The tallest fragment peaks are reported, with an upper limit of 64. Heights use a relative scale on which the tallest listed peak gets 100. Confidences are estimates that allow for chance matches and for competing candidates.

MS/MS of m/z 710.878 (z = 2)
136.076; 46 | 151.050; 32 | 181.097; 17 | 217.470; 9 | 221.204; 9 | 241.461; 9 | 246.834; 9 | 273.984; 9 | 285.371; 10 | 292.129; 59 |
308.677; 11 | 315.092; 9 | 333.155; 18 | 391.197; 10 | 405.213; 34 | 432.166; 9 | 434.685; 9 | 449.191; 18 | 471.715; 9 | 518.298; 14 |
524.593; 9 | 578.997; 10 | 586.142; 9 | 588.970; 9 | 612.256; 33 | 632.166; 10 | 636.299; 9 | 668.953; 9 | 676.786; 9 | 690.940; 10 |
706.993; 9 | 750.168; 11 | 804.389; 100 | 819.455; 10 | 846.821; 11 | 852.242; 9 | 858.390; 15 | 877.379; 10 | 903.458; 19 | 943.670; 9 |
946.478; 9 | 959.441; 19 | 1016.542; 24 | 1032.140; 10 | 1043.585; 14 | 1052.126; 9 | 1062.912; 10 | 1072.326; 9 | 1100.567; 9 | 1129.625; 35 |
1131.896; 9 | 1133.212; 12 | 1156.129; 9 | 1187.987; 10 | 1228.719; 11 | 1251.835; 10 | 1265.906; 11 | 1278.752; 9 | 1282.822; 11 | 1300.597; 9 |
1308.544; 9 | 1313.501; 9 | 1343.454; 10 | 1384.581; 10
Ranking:
  YQLLVPASWESK (confidence 0.90)
Chemical formula: C67H101N15O19 | Monoisotopic mass: 1419.7398 Da | Share of listed intensity explained: 36% | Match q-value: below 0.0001 | Source protein: PsbP C-terminal domain-containing protein (CHLRE_16g678851v5, A0A2K3CV74) | Position in protein: 138-149 | Taxon: Chlamydomonas reinhardtii | Residues the ladder does not order: Y1-Q2, P6-A7, S8-K12
Fragment assignments: y5 at 636.30; y7 at 804.39; y8 at 903.46; y9 at 1016.54; y10 at 1129.63; b2 at 292.13; b3 at 405.21; b4 at 518.30; imm. Y at 136.08

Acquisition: The biological source of the sample is Chlamydomonas reinhardtii. Sample details: material: soluble secretome of mating gametes; extract: SDS-PAGE gel slice, tryptic digest. Digestion was done with trypsin. Mass spectrometer used: Orbitrap Fusion.